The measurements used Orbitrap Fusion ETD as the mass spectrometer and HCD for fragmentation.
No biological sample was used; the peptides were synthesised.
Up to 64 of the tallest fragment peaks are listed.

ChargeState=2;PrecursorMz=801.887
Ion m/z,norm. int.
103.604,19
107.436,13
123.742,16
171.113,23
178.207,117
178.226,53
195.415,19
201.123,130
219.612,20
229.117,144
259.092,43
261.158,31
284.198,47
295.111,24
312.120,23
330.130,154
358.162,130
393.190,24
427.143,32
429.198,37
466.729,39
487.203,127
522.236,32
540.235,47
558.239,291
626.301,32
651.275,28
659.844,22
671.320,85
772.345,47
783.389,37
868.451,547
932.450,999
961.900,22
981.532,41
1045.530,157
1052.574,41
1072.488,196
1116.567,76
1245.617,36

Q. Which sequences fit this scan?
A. DLEEALPALEEAM[Oxidation]R
Certainty: almost certain
Runners-up: none

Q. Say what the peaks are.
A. 201.123: a2; 229.117: b2; 259.092: int EE; 312.120: int EEA-H2O; 330.130: int EEA; 358.162: b3; 393.190: y3; 466.729: y8++; 487.203: b4; 522.236: y4; 540.235: b5-H2O; 558.239: b5; 651.275: y5; 671.320: b6; 868.451: y8-CH4SO; 932.450: y8; 981.532: y9-CH4SO; 1045.530: y9; 1052.574: y10-CH4SO; 1116.567: y10; 1245.617: y11

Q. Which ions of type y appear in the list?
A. y3, y4, y5, y8, y9, y10 and y11.

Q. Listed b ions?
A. b2, b3, b4, b5 and b6.

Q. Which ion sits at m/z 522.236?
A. Assignment for m/z 522.236: y4, i.e. the last 4 residues (EAMR), charge 1+.